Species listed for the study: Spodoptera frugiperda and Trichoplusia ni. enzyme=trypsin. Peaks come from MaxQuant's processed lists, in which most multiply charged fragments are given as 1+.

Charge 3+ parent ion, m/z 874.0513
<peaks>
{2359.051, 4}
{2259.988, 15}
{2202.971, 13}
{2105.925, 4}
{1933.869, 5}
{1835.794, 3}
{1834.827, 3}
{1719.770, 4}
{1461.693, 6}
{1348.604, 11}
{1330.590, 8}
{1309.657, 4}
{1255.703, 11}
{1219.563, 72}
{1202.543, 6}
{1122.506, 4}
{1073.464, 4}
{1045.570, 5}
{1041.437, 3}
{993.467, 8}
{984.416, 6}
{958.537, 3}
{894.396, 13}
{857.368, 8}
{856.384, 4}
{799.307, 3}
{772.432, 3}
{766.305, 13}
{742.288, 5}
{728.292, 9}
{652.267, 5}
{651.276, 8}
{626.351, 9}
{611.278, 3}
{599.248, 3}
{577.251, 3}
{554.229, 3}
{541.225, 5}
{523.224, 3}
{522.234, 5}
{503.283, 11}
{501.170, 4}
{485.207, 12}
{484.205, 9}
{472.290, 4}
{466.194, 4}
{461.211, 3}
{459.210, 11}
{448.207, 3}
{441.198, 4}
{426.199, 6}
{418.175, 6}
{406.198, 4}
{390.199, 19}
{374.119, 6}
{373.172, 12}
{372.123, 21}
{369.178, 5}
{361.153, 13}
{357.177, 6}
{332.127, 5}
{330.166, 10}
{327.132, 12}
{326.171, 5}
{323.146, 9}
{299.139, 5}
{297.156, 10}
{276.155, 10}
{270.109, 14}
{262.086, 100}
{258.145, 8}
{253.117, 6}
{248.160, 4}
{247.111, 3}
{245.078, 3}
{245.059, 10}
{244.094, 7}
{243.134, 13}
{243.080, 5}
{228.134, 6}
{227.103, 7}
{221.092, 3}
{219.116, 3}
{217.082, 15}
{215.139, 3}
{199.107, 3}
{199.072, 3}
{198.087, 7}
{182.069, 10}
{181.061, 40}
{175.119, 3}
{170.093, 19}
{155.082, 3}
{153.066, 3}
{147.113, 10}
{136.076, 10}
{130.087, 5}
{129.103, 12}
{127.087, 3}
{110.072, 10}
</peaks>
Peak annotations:
147.11: y1
248.16: y2
522.23: y4
651.28: y5
766.31: y6
894.40: y7
993.47: y8
1122.51: y9
1219.56: y10
1348.60: y11
1461.69: y12
1719.77: y14
1933.87: y16
2105.93: y18
2202.97: y19
2259.99: y20
2359.05: y21
262.09: b2
361.15: b3
418.18: b4
129.10: y1-H2O
130.09: y1-NH3
1202.54: y10-NH3
1330.59: y11-H2O
198.09: b2-CH4SO
245.06: b2-NH3
297.16: b3-CH4SO
1041.44: b19-NH3^2
270.11: int(PGD)
326.17: int(PEV)
327.13: int(GPGD)
369.18: int(PGDV)
373.17: int(KDE)
374.12: int(DEE)
484.21: int(PGDVD)
Interpretation: NM[Oxidation]VGPGDVDEELEPEVKDEC[Carbamidomethyl]NTK
Certainty: firm, 99%
PTMs: oxidation on M2 and carbamidomethylation on C20
Elemental formula: C106H170N28O45S2
Monoisotopic mass: 2619.1316 Da
Precursor mass error: +0.2 ppm
Bond coverage: 17 of 22
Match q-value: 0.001